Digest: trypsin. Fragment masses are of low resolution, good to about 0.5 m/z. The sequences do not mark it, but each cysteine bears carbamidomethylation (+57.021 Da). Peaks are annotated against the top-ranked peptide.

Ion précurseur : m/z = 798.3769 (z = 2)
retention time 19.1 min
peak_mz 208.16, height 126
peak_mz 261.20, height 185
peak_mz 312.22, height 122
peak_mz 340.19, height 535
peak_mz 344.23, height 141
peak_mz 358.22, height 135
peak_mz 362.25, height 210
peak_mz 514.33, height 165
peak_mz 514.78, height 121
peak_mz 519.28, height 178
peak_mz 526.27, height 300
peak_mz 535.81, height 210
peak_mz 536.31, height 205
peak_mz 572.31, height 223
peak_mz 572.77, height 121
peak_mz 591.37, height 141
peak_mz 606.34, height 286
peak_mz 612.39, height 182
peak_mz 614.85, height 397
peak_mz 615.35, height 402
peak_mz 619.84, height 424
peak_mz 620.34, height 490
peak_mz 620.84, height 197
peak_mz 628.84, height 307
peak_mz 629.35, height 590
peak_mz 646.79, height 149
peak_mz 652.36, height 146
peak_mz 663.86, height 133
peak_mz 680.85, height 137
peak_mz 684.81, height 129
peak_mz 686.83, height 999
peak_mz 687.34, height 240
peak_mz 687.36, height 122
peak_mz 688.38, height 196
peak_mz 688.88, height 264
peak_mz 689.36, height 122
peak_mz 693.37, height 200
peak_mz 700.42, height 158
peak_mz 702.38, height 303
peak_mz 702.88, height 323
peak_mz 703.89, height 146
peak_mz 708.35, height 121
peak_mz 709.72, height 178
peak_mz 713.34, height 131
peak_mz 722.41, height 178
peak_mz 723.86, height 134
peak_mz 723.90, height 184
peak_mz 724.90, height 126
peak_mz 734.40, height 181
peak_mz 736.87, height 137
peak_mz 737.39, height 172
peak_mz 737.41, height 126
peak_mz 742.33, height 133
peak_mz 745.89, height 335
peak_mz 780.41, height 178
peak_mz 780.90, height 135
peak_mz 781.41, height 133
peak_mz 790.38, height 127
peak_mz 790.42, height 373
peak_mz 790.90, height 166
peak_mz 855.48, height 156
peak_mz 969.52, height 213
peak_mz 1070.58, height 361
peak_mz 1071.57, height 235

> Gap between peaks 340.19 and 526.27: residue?
Difference 186.08, in line with tryptophan (W) (residue mass 186.08).

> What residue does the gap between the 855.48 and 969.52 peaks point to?
The residue mass of asparagine (N) is 114.04, which matches the gap of 114.04.

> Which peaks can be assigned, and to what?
{"y3+": 340.19, "y4+": 526.27, "b2+": 261.20, "b3+": 362.25, "b7+": 855.48, "b8+": 969.52, "b9+": 1070.58, "b10++": 628.84, "b11++": 702.38, "b12++": 745.89, "b3-H2O+": 344.23, "b5-H2O+": 572.31, "b9+ iso1": 1071.57}

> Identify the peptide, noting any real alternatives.
IFTVEHQNTWFSS, almost certain, 99%

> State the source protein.
UPF0674 endoplasmic reticulum membrane protein YNR021W (YNR021W, P53723), residues 102 to 114.

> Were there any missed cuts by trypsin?
None.